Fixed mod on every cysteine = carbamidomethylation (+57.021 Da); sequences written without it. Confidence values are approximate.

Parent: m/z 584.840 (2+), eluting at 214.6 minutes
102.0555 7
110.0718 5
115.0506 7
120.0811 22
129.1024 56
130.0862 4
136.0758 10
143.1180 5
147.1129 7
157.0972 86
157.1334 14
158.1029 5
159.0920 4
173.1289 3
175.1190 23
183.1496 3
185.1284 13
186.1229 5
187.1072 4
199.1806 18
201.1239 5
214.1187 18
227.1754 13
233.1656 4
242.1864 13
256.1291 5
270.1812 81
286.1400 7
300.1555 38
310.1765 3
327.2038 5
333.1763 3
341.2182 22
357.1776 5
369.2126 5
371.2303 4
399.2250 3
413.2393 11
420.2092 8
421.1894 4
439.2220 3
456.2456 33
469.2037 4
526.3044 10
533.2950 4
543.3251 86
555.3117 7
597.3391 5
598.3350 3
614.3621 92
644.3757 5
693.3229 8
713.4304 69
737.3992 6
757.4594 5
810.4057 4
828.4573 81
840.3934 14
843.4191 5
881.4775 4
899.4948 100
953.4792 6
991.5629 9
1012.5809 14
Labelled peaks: 129.1024 a1; 157.0972 b1; 157.1334 internal IA-CO; 175.1190 y1; 185.1284 internal IA; 242.1864 a2; 256.1291 internal APS; 270.1812 b2; 286.1400 internal ADV; 300.1555 internal IAD; 341.2182 b3; 357.1776 internal ADVA; 369.2126 internal PSAI; 399.2250 internal IADV; 456.2456 b4; 543.3251 y5; 555.3117 b5; 597.3391 y6-NH3; 614.3621 y6; 713.4304 y7; 828.4573 y8; 881.4775 b9; 899.4948 y9; 1012.5809 y10
Proposed peptide: [Carbamyl]-LIADVAPSAIR
Reliability: almost certain, 99%
Modified residues: carbamylation on the N-terminus
Monoisotopic mass: 1167.6612 Da
Explained intensity: 76%
Protein match: Flap endonuclease 1 (FEN1, P39748)
Taxon: Homo sapiens

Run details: The specimen is from Homo sapiens. Experimental condition: material: cell line; strain: SNU119. Proteins were proteolysed with trypsin. Fragmentation technique: HCD.